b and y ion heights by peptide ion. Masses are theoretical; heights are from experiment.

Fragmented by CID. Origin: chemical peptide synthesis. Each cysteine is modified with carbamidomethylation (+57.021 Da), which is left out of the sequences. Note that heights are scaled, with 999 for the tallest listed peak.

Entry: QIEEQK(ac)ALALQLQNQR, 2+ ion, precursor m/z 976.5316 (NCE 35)
303.178	50	y2
371.193	30	b3
417.220	210	y3
485.775	20	y8 2+
500.235	40	b4
527.282	40	b9 2+
542.317	20	y9 2+
545.279	360	y4
583.824	20	b10 2+
628.294	60	b5
658.363	649	y5
704.396	40	b12 2+
726.918	100	y12 2+
768.425	140	b13 2+
786.422	999	y6
791.439	60	y13 2+
798.399	180	b6
825.446	30	b14 2+
855.960	70	y14 2+
869.436	280	b7
889.476	30	b15 2+
899.506	939	y7
912.502	160	y15 2+
970.543	599	y8
982.520	60	b8
1053.557	509	b9
1083.627	529	y9
1154.664	509	y10
1166.642	629	b10
1294.700	350	b11
1324.770	160	y11
1407.784	280	b12
1452.828	110	y12
1535.843	220	b13
1581.871	50	y13
1649.886	60	b14
1710.913	20	y14
1777.944	100	b15

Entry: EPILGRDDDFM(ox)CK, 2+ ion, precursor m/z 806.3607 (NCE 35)
307.143	71	y2
454.179	36	y3
601.247	535	y4
653.293	36	b11 2+
693.313	107	y11 2+
716.274	321	y5
733.308	71	b12 2+
741.839	999	y12 2+
781.420	107	b7
831.301	71	y6
896.447	178	b8
946.328	36	y7
1011.474	428	b9
1159.451	71	y9
1305.578	36	b11

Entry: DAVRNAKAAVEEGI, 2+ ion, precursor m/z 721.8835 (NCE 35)
286.140	20	b3
318.166	60	y3
378.212	20	b7 2+
413.730	40	b8 2+
442.241	130	b4
447.209	110	y4
449.249	40	b9 2+
498.783	90	b10 2+
501.267	20	y10 2+
546.277	110	y5
556.284	110	b5
563.304	230	b11 2+
579.317	30	y11 2+
617.314	90	y6
627.321	729	b6
628.852	340	y12 2+
656.336	230	b13 2+
664.370	759	y13 2+
688.351	110	y7
755.416	639	b7
816.446	90	y8
826.453	400	b8
887.483	40	y9
897.490	549	b9
996.559	999	b10
1001.526	40	y10
1125.601	220	b11
1157.627	20	y11

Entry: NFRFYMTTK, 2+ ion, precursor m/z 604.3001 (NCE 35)
248.160	307	y2
262.119	77	b2
349.208	307	y3
418.220	192	b3
430.200	38	b6 2+
473.744	346	y7 2+
480.249	269	y4
531.247	154	b8 2+
547.279	538	y8 2+
565.288	192	b4
643.312	115	y5
728.352	461	b5
790.380	307	y6
859.392	999	b6
946.482	307	y7
960.440	845	b7
1061.487	807	b8